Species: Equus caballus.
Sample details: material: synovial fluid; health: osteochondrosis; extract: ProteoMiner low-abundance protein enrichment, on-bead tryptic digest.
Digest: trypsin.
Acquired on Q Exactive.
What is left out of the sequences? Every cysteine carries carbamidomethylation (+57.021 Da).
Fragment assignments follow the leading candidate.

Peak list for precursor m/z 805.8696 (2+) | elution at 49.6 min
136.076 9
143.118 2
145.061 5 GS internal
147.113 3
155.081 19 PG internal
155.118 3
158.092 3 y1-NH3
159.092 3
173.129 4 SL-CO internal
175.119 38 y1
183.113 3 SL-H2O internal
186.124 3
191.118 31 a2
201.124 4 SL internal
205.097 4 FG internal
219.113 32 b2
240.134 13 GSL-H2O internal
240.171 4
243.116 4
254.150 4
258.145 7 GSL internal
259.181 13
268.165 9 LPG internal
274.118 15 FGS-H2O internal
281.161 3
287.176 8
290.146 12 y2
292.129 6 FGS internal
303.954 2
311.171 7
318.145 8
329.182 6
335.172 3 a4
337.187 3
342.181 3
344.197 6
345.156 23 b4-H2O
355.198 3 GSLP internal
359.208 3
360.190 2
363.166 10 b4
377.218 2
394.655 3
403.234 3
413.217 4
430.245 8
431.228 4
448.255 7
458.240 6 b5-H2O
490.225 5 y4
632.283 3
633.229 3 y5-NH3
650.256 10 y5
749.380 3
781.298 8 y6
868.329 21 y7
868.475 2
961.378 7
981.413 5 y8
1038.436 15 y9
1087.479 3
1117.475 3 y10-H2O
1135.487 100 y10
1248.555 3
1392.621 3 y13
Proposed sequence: AFGSLPGLSMCAEDR, very strong, 99%
Calculated mass: 1609.7229 Da | Precursor mass error: +1.1 ppm | Matched intensity: 74% | Peptide ends: one end was not made by the enzyme | Order not shown by the fragments: A1-F2, G3-S4, A12-E13